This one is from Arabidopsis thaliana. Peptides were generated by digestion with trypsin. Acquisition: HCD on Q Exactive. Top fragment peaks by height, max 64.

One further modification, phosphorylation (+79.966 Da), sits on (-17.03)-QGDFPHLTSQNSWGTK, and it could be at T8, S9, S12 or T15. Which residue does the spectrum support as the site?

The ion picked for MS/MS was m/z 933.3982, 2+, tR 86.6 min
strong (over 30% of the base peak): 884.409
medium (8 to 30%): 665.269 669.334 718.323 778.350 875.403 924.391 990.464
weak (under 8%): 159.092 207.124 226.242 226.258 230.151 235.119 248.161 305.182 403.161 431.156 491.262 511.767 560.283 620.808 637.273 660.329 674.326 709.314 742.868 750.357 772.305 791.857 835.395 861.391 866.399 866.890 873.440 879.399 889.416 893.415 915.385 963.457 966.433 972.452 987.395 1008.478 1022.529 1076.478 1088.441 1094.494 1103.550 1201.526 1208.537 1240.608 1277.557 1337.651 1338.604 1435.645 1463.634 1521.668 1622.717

With the modification at S12, the peptide reads (-17.03)-QGDFPHLTSQNS(+79.97)WGTK. The signal assigned to b9+ at 966.433, b10+ at 1094.494 and b11+ at 1208.537 is compatible with S12 and not with S9. S12, not T15, is consistent with y2+ at 248.161, y3+ at 305.182 and y4+ at 491.262. The signal assigned to b8+ at 879.399, y8+ at 987.395 and b11+ at 1208.537 is compatible with S12 and not with T8.

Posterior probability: 99%
Peaks accounted for: 159.092 -> immonium W, 207.124 -> internal PH-CO, 230.151 -> y2-H2O+, 235.119 -> internal PH, 248.161 -> y2+, 305.182 -> y3+, 403.161 -> a4+, 431.156 -> b4+, 491.262 -> y4+, 560.283 -> y5-H3PO4+, 620.808 -> y11-H3PO4++, 637.273 -> a6+, 665.269 -> b6+, 669.334 -> y12-H3PO4++, 674.326 -> y6-H3PO4+, 709.314 -> y12-H2O++, 718.323 -> y12++, 742.868 -> y13-H3PO4++, 750.357 -> a7+, 772.305 -> y6+, 778.350 -> b7+, 791.857 -> y13++, 861.391 -> b8-H2O+, 879.399 -> b8+, 884.409 -> p-H3PO4++, 889.416 -> y8-H3PO4+, 924.391 -> p-H2O++, 966.433 -> b9+, 987.395 -> y8+, 990.464 -> y9-H3PO4+, 1076.478 -> b10-H2O+, 1088.441 -> y9+, 1094.494 -> b10+, 1103.550 -> y10-H3PO4+, 1201.526 -> y10+, 1208.537 -> b11+, 1240.608 -> y11-H3PO4+, 1277.557 -> b12-H3PO4+, 1337.651 -> y12-H3PO4+, 1435.645 -> y12+, 1463.634 -> b13-H3PO4+